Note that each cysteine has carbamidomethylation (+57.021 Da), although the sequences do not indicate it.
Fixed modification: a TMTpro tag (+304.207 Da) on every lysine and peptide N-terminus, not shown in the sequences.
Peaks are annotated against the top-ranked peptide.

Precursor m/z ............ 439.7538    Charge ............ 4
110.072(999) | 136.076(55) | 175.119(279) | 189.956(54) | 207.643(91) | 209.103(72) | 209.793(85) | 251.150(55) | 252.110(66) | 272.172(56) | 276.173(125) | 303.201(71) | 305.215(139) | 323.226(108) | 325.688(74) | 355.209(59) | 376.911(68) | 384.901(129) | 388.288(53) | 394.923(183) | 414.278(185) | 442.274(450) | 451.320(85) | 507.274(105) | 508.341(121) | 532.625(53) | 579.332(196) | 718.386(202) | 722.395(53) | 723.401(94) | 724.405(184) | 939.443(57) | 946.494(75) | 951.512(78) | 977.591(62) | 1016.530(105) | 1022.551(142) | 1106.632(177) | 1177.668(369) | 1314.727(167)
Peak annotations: 175.12 is y1, 272.17 is y2, 977.59 is y5, 1106.63 is y6, 1177.67 is y7, 1314.73 is y8, 442.27 is b1, 579.33 is b2, 325.69 is b3 2+, 939.44 is b5, 414.28 is a1, 209.10 is internal-HA, 110.07 is Imm-H, 305.22 is intact tag
Ranked matches:
1) HHAECLKPR (0.99)
Modifications: only the fixed ones
Elemental formula: C64[13C]14H128N20[15N]4O19S
Precursor error: +0.1 ppm
Explained intensity: 57%
Bonds covered: 7 of 8
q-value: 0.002
Source protein: Prickle-like protein 2 (LOC103052080, A0A9F2R9U3)
Location: 182-190
Taxon: Python bivittatus
Neutral mass: 1754.986 Da
Residues the ladder does not order: L6-K7

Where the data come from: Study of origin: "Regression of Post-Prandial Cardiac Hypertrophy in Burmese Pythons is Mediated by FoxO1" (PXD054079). The sample was prepared from Python bivittatus. The sample: material: heart ventricle tissue; mixed: pooled feeding timepoints (TMT multiplex). Proteins were digested with trypsin. Spectrometer: Q Exactive HF-X. Fragment peaks have been charge-reduced to 1+ wherever their charge could be determined.